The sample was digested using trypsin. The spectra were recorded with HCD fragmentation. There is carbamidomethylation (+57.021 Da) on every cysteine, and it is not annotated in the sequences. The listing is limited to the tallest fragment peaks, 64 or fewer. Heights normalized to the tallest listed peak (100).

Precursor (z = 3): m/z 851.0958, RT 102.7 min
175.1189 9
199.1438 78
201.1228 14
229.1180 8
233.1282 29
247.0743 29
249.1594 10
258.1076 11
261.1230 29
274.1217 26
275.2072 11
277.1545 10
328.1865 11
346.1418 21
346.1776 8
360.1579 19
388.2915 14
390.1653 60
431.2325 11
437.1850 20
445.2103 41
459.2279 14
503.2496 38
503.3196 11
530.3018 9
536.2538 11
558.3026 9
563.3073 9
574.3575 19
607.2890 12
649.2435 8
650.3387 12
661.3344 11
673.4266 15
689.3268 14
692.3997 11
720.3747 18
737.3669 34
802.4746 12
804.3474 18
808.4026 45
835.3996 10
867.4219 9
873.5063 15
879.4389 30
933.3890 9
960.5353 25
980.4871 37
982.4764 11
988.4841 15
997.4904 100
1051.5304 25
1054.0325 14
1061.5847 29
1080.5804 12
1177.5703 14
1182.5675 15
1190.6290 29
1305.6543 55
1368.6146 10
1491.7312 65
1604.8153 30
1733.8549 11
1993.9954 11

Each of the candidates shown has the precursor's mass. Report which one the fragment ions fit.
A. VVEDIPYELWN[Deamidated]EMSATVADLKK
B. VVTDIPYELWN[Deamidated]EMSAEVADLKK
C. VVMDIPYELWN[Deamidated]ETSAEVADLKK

VVMDIPYELWN[Deamidated]ETSAEVADLKK (C). The b and y ion matches total 7 for A, 9 for B and 19 for C.

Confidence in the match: confident, 99%
Fragment ions:
m/z 997.4904: y17^2+
m/z 199.1438: b2
m/z 1491.7312: y13
m/z 390.1653: internal PYE
m/z 1305.6543: y12
m/z 445.2103: b4
m/z 503.2496: internal IPYE
m/z 737.3669: y13-H2O^2+
m/z 1604.8153: y14
m/z 261.1230: internal PY
m/z 1061.5847: y10
m/z 247.0743: internal MD
m/z 233.1282: internal PY-CO
m/z 1190.6290: y11
m/z 960.5353: y9
m/z 346.1418: internal VMD
m/z 574.3575: y5
m/z 360.1579: internal MDI
m/z 988.4841: y17-H2O^2+
m/z 873.5063: y8
m/z 673.4266: y6
m/z 201.1228: internal DI-CO
m/z 689.3268: internal PYELW
m/z 459.2279: internal VMDI
m/z 388.2915: y3
m/z 1054.0325: y18^2+
m/z 802.4746: y7
m/z 275.2072: y2
m/z 1733.8549: y15
m/z 1993.9954: y17
m/z 503.3196: y4
m/z 229.1180: internal DI